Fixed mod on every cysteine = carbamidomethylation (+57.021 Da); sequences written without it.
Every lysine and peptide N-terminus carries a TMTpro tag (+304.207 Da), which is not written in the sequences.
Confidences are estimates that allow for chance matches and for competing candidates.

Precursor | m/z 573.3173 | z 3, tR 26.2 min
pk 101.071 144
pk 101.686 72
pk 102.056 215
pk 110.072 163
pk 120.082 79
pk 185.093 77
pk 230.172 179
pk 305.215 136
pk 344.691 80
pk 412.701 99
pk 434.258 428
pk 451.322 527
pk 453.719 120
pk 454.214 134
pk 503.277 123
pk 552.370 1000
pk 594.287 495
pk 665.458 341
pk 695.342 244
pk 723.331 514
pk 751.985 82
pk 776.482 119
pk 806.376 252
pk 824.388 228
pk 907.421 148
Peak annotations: 451.32 [y1 +K]; 552.37 [y2 +T]; 665.46 [y3 +I]; 434.26 [b1 +E]; 594.29 [b2 +C]; 723.33 [b3 +E]; 824.39 [b4 +T]; 776.48 [y4-NH3]; 806.38 [b4-H2O]; 907.42 [b5-H2O]; 695.34 [a3]; 101.07 [imm(Q)]; 102.06 [imm(E)]; 305.22 [tag ion]
Candidate: ECETTQITK
Posterior probability: 99%
Other contenders: none close
Elemental formula: C60[13C]14H126N14[15N]4O25S; Theoretical neutral mass: 1716.9213 Da; Precursor mass error: +5.1 ppm; Explained intensity: 80%; Backbone bonds with an ion: 7 of 8; Protein match: Guanylate cyclase soluble subunit alpha-2 (Gucy1a2, F8VQK3); Residues: 293-301; Organism: Mus musculus; Order taken from the database: T5-Q6

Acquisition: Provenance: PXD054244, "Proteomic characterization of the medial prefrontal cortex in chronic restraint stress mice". Sample from Mus musculus. Recorded for this sample: material: medial prefrontal cortex. enzyme=trypsin. Which instrument? Orbitrap Fusion Lumos.